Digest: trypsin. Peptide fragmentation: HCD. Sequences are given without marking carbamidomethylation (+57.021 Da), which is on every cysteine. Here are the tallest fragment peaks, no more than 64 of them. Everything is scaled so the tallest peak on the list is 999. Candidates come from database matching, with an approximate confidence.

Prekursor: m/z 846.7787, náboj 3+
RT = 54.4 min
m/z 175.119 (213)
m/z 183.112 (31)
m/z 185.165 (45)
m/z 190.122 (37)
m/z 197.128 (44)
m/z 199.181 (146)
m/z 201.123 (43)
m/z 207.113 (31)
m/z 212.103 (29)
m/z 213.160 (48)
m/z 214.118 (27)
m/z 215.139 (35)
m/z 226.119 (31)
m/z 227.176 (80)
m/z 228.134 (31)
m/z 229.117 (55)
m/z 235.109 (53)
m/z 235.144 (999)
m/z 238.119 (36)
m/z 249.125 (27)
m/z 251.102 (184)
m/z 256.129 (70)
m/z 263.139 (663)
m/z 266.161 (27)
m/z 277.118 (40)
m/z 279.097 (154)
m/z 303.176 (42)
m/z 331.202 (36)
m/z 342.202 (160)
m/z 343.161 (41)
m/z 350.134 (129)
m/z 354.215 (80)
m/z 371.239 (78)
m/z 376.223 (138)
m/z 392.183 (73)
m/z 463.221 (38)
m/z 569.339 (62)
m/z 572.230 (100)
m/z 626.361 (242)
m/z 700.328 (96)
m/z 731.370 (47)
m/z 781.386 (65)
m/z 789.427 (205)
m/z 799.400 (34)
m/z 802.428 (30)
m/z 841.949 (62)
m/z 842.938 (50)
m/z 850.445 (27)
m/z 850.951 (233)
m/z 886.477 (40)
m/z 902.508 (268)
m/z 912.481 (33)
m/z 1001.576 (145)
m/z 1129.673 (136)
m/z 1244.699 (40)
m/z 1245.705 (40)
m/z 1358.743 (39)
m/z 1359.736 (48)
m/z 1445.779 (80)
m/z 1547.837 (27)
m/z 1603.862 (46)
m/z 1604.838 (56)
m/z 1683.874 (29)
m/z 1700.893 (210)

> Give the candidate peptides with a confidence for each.
* YVLLDYAPGTSNDKVLYGPTPVR: secure, 99%

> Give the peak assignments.
175.119 [y(1)], 185.165 [internal-VL-CO], 197.128 [internal-PV], 199.181 [internal-LL-CO], 201.123 [internal-LD-CO], 207.113 [internal-YA-CO], 213.160 [internal-VL], 226.119 [internal-APG], 227.176 [internal-LL], 228.134 [y(4)-NH3^2], 229.117 [internal-LD], 235.109 [internal-YA], 235.144 [a(2)], 238.119 [internal-PGT-H2O], 251.102 [internal-DY-CO], 256.129 [internal-PGT], 263.139 [b(2)], 279.097 [internal-DY], 342.202 [internal-LLD], 343.161 [internal-PGTS], 350.134 [internal-DYA], 354.215 [y(3)-NH3], 371.239 [y(3)], 376.223 [b(3)], 392.183 [internal-LDY], 463.221 [internal-LDYA], 569.339 [y(5)], 572.230 [internal-PGTSND], 626.361 [y(6)], 789.427 [y(7)], 802.428 [y(15)^2], 841.949 [y(16)-H2O^2], 850.951 [y(16)^2], 886.477 [y(17)^2], 902.508 [y(8)], 1001.576 [y(9)], 1129.673 [y(10)], 1244.699 [y(11)], 1245.705 [y(11) 13C], 1358.743 [y(12)], 1359.736 [y(12) 13C], 1445.779 [y(13)], 1683.874 [y(16)-NH3], 1700.893 [y(16)]

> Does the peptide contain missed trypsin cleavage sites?
Yes, 1; the enzyme did not cut after K14.

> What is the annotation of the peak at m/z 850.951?
The ion y(16)^2 accounts for m/z 850.951: the last 16 residues (PGTSNDKVLYGPTPVR), charge 2+.

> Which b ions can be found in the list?
b2 and b3.

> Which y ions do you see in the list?
y1, y3, y5, y6, y7, y8, y9, y10, y11, y12, y13, y15, y16 and y17.